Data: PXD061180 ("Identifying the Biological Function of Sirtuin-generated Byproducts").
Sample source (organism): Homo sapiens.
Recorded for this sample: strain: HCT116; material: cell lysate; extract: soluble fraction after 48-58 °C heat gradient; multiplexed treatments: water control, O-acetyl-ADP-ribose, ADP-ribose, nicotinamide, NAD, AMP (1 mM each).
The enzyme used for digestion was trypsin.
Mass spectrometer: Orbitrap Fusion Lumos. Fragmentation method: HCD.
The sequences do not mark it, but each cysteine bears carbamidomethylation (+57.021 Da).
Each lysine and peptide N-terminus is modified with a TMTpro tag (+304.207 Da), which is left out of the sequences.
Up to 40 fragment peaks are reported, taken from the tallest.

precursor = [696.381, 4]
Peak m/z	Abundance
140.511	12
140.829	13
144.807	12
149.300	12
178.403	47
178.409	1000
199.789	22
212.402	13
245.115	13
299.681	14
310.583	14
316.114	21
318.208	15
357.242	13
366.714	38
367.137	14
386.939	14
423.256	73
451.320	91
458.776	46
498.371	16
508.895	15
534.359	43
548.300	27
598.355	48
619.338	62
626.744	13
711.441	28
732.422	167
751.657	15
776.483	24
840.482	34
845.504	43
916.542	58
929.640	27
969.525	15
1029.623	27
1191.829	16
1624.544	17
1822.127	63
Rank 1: NEALIALLNEGEELEELM[+15.9949]K (high)
Monoisotopic mass: 2781.4967 Da; Bond coverage: 11 of 18; Source protein: Plastin-1 (PLS1, Q14651); Position in protein: 247-265; Neutral mass: 2781.495 Da
What each peak is: 732.422 (b4+), 451.320 (y1+), 619.338 (b3+), 916.542 (b6+), 598.355 (y2+), 845.504 (b5+), 534.359 (y2-CH4SO+), 840.482 (y4+), 711.441 (y3+), 1029.623 (b7+), 548.300 (b2+), 776.483 (y4-CH4SO+), 316.114 (EGE internal), 969.525 (y5+), 299.681 (y2++)